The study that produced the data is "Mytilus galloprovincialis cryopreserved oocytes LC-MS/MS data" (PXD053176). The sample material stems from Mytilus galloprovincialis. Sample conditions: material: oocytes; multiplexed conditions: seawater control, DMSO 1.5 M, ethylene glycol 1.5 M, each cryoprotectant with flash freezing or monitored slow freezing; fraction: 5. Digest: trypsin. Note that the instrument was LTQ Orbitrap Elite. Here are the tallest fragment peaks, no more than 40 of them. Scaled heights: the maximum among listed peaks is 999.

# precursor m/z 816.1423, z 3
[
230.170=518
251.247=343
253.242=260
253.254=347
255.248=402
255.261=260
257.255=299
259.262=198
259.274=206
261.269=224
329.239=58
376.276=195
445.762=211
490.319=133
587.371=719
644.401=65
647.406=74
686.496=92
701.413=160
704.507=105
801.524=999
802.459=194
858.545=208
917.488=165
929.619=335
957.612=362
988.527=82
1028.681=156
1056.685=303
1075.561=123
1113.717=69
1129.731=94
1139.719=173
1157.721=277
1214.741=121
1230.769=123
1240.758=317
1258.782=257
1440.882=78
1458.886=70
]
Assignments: 376.276 [y1 +K[TMT6plex]], 490.319 [y2 +N], 587.371 [y3 +P], 701.413 [y4 +N], 802.459 [y5 +T], 230.170 [cleaved tag]
Call: [TMT6plex]-LISAC[Carbamidomethyl]ILLADFVVTNPNK[TMT6plex]
Match confidence: 0.90
Molecular formula: C106[13C]8H190N24[15N]2O30S | Theoretical neutral mass: 2445.4071 Da | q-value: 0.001 | Source protein: Fibrinogen C-terminal domain-containing protein (MGAL_10B089281, A0A8B6F7C1) | Protein positions: 7-24 | Precursor neutral mass: 2445.405 Da | Residues whose order the peaks leave open: L1-V13